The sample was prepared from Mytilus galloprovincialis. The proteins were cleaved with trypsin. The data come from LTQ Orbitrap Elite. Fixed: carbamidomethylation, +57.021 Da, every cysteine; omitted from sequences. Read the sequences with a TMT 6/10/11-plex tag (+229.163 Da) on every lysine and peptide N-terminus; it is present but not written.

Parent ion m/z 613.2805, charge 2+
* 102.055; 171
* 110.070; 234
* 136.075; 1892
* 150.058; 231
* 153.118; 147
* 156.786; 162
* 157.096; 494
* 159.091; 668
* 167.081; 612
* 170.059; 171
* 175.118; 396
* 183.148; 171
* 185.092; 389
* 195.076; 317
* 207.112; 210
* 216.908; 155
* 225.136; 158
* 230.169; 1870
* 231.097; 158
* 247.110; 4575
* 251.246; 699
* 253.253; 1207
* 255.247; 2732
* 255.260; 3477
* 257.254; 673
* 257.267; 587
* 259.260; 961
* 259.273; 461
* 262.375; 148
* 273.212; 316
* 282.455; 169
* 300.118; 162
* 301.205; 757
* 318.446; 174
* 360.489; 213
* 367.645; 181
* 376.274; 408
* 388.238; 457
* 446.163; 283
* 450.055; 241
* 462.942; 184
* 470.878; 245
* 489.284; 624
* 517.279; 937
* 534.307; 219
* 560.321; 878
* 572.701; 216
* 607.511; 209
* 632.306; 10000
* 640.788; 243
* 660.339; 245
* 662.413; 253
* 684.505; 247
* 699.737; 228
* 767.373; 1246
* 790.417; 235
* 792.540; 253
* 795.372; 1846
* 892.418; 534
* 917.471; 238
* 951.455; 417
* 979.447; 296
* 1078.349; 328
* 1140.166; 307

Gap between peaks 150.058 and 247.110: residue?
The separation is 97.052, consistent with proline (P) at residue mass 97.053.

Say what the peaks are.
150.058	y1
247.110	y2
301.205	b1
388.238	b2
517.279	b3
632.306	b4
795.372	b5
892.418	b6
979.447	b7
273.212	a1
489.284	a3
767.373	a5
951.455	a7
157.096	internal-PS-28
167.081	internal-PS-18
185.092	internal-PS
102.055	E immonium
136.075	Y immonium
230.169	intact tag

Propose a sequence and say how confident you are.
ASEDYPSPM, firm, 99%

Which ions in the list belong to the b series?
b1, b2, b3, b4, b5, b6 and b7.

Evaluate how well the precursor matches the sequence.
The calculated m/z is 613.2840, so the error is -5.8 ppm.

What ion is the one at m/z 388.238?
At m/z 388.238 the ion is b2, which denotes the first 2 residues (AS), charge 1+.

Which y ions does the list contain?
y1 and y2.